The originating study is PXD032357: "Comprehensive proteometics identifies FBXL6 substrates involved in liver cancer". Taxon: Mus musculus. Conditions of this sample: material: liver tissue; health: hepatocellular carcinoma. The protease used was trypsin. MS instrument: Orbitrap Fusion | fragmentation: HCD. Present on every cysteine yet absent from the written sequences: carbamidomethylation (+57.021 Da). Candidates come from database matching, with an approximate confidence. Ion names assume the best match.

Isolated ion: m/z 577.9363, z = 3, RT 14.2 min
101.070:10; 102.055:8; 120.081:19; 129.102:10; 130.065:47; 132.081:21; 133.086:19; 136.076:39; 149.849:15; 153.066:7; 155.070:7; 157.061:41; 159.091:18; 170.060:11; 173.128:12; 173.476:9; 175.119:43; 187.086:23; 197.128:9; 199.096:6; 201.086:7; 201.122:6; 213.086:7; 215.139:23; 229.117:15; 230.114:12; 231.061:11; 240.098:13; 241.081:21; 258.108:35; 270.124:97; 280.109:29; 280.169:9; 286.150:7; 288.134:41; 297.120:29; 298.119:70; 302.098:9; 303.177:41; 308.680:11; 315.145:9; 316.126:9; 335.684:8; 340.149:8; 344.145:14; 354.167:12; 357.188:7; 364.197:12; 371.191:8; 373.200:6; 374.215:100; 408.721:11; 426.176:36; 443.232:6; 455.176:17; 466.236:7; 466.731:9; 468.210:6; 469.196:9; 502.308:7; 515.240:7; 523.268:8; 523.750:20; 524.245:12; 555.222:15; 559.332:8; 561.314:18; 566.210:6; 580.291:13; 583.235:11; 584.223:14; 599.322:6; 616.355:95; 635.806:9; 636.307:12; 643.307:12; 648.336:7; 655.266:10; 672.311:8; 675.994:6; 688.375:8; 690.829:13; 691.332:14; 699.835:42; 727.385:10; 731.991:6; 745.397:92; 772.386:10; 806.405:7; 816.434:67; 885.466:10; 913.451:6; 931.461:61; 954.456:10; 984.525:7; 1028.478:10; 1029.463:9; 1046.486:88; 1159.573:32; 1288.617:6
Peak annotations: 175.119 [y1]; 303.177 [y2]; 374.215 [y3]; 616.355 [y4]; 308.680 [y4^2+]; 745.397 [y5]; 373.200 [y5^2+]; 816.434 [y6]; 408.721 [y6^2+]; 931.461 [y7]; 466.236 [y7^2+]; 1046.486 [y8]; 523.750 [y8^2+]; 1159.573 [y9]; 580.291 [y9^2+]; 1288.617 [y10]; 316.126 [b2]; 286.150 [y2-NH3]; 357.188 [y3-NH3]; 599.322 [y4-NH3]; 727.385 [y5-H2O]; 364.197 [y5-H2O^2+]; 913.451 [y7-H2O]; 1028.478 [y8-H2O]; 1029.463 [y8-NH3]; 635.806 [y10-H2O^2+]; 699.835 [y11-H2O^2+]; 298.119 [b2-H2O]; 426.176 [b3-H2O]; 555.222 [b4-H2O]; 102.055 [a1]; 288.134 [a2]; 201.086 [int(AE)]; 201.122 [int(LD-CO)]; 229.117 [int(LD)]; 230.114 [int(QE-CO)]; 231.061 [int(DD)]; 240.098 [int(QE-H2O)]; 258.108 [int(QE)]; 302.098 [int(DDA)]; 315.145 [int(WQ)]; 344.145 [int(LDD)]; 371.191 [int(QEL)]; 101.070 [imm Q]; 159.091 [imm W]; 636.307 [y10-H2O^2+ isotope]
Sequence: EWQELDDAEK[GG]AQR
Certainty: 0.99
Modifications: a diglycine remnant of ubiquitin on K10 | Chemical formula: C72H110N22O28 | Share of listed intensity explained: 59% | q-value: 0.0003 | Protein: 26S proteasome non-ATPase regulatory subunit 2 (Psmd2, Q8VDM4) | Protein positions: 169-181 | Observed mass: 1730.787 Da